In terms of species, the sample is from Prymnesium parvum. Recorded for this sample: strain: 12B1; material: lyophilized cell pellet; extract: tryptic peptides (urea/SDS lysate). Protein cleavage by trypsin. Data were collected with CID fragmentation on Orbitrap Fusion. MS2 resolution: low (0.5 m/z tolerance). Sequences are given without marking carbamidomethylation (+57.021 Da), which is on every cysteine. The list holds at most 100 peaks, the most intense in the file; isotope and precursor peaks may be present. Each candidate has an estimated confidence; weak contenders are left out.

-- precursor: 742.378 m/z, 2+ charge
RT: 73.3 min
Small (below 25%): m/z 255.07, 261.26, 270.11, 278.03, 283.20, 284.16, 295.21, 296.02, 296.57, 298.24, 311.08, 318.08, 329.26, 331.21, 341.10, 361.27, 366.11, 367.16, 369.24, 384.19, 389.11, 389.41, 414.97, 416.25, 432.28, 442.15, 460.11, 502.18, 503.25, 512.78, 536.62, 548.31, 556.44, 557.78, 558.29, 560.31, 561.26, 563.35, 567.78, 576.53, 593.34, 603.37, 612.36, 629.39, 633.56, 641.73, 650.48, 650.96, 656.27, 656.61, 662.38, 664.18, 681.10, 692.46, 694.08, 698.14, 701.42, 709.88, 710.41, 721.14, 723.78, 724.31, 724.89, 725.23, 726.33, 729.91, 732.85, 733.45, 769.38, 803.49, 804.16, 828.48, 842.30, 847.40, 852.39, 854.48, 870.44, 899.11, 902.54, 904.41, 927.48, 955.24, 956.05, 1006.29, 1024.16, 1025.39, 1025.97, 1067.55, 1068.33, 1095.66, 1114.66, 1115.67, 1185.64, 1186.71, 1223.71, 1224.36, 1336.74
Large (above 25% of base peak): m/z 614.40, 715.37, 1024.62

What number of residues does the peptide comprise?
Residues: 14.

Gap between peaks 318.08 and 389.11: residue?
The gap is 71.03, which matches alanine (A), residue mass 71.04.

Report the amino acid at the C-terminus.
Arginine, R.

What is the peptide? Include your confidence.
MEGAAPVLTPDNLR
Est. probability: 99%
Other candidates: none found

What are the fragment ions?
mz,ion
318.08,b(3)
384.19,y(3)-H2O
389.11,b(4)
432.28,a(5)
442.15,b(5)-H2O
460.11,b(5)
512.78,y(9)^2
548.31,y(10)^2
614.40,y(5)
656.27,b(7)
715.37,y(6)
733.45,parent-H2O^2
769.38,b(8)
828.48,y(7)
852.39,b(9)-H2O
870.44,b(9)
927.48,y(8)
1024.62,y(9)
1095.66,y(10)
1223.71,y(12)

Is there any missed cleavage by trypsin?
No site was missed.

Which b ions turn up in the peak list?
b3, b4, b5, b7, b8 and b9.

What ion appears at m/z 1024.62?
The peak at m/z 1024.62 belongs to y(9), i.e. the last 9 residues (PVLTPDNLR), charge 1+.

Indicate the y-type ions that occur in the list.
y5, y6, y7, y8, y9, y10 and y12.